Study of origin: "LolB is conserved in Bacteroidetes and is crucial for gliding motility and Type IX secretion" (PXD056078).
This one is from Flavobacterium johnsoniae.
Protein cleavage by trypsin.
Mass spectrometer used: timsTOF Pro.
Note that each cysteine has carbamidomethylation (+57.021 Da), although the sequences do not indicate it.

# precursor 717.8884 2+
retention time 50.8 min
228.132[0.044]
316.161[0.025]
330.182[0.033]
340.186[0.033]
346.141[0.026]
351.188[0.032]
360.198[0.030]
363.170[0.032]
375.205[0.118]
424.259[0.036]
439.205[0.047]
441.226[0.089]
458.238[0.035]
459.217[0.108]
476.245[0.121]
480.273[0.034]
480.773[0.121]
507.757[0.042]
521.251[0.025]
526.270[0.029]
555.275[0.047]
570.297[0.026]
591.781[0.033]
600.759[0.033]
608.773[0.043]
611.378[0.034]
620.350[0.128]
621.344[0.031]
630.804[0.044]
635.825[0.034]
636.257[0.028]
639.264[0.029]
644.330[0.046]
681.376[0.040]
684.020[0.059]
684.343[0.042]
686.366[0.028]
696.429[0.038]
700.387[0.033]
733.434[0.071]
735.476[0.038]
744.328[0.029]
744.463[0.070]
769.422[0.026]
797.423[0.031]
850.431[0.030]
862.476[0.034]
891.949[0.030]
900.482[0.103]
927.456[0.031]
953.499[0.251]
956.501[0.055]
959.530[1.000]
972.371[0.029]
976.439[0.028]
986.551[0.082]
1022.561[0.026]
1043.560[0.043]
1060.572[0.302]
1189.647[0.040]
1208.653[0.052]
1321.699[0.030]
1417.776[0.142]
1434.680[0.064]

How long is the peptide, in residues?
Number of residues: 12.

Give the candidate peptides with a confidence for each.
LNFTPELFLQGR (prob. 99%)

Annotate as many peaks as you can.
360.198 (y3+); 620.350 (y5+); 733.434 (y6+); 862.476 (y7+); 959.530 (y8+); 480.273 (y8++); 1060.572 (y9+); 1321.699 (y11+); 228.132 (b2+); 375.205 (b3+); 476.245 (b4+); 1043.560 (y9-NH3+); 1189.647 (y10-H2O+); 458.238 (b4-H2O+); 459.217 (b4-NH3+); 684.343 (b6-H2O+); 797.423 (b7-H2O+); 340.186 (int PEL)

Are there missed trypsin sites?
Missed sites: 0.